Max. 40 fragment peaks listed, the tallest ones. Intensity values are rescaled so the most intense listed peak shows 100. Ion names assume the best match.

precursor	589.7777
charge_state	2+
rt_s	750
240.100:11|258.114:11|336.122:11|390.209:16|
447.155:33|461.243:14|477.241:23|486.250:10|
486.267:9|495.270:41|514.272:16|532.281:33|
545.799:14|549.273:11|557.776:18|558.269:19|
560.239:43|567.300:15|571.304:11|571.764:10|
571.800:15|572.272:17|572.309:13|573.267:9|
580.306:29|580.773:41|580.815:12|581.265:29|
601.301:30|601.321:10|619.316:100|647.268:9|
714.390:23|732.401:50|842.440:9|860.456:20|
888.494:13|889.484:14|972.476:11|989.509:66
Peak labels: 390.209 is y3; 447.155 is b3; 461.243 is y4; 486.250 is y9-H2O++; 514.272 is y5-H2O; 532.281 is y5; 557.776 is precursor-CH4SO++; 560.239 is b4; 580.773 is precursor-H2O++; 581.265 is precursor-NH3++; 601.301 is y6-H2O; 619.316 is y6; 647.268 is b5; 714.390 is y7-H2O; 732.401 is y7; 842.440 is y8-H2O; 860.456 is y8; 972.476 is y9-NH3; 989.509 is y9
Proposed sequence: [+42.0106]-M[+15.9949]EQLSAANTR
Confidence: 0.99
Mass error: +0.9 ppm
Matched intensity: 64%
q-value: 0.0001
From protein: Leukocyte elastase inhibitor (SERPINB1, Q1JPB0)
Neutral mass: 1177.541 Da
Stretches of unproven order: N8-R10

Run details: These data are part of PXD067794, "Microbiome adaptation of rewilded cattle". Origin (species): Bos taurus. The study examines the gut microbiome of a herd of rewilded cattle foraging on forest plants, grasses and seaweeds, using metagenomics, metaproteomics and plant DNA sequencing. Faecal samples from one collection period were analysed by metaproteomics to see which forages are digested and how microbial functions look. Recorded for this sample: material: feces; setting: rewilded free-ranging herd, forest and coastal foraging; extract: microbial cell protein, in-gel tryptic digest. Proteins were cut into peptides with trypsin. Run on timsTOF Pro.